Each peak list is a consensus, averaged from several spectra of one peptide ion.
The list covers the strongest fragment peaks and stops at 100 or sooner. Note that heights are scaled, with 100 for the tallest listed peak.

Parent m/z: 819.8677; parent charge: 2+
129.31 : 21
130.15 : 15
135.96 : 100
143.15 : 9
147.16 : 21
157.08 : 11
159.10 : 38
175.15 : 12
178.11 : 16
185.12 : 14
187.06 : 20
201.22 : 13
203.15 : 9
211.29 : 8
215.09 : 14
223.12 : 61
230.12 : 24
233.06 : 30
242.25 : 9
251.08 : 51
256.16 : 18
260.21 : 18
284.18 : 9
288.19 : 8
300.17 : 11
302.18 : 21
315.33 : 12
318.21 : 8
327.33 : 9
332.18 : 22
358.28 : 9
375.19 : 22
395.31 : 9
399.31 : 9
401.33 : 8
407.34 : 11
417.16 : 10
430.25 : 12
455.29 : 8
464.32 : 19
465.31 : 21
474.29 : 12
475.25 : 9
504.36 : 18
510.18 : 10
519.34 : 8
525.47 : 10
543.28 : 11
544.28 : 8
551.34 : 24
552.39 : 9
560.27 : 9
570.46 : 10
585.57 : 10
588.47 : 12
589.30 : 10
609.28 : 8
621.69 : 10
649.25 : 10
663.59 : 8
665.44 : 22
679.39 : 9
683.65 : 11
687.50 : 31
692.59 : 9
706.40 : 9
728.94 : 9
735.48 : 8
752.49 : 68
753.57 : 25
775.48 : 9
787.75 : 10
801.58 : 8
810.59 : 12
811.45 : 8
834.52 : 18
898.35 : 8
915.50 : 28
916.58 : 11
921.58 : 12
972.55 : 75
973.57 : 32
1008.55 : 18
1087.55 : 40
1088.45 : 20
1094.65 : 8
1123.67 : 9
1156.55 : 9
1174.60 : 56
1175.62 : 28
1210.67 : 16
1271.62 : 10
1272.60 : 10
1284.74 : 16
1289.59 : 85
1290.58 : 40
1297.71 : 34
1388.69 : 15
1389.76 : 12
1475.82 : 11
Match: YSVDSDGYSNSGFLK
Assignment confidence: almost certain, 99%
Bonds covered: 14 of 14
Order not fixed by the main ion series: none
Fragment matches: 1289.59 y12, 972.55 y9, 752.49 y7, 223.12 a2, 1174.60 y11, 251.08 b2, 1087.55 y10, 1290.58 y12 iso1, 973.57 y9 iso1, 233.06 b2-H2O, 915.50 y8, 1175.62 y11 iso1, 753.57 y7 iso1, 551.34 y5, 665.44 y6, 332.18 b3-H2O, 147.16 y1, 465.31 b4, 464.32 y4, 260.21 y2, 1388.69 y13, 1389.76 y13 iso1, 916.58 y8 iso1, 1475.82 y14, 407.34 y3, 649.25 b6-H2O, 1271.62 y12-H2O, 1156.55 y11-H2O, 706.40 b7-H2O, 242.25 y2-H2O, 898.35 y8-NH3

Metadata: Species sampled: Zea mays. Peptide fragmentation: HCD. Fragments were measured at unit resolution, so match them within 0.5 m/z.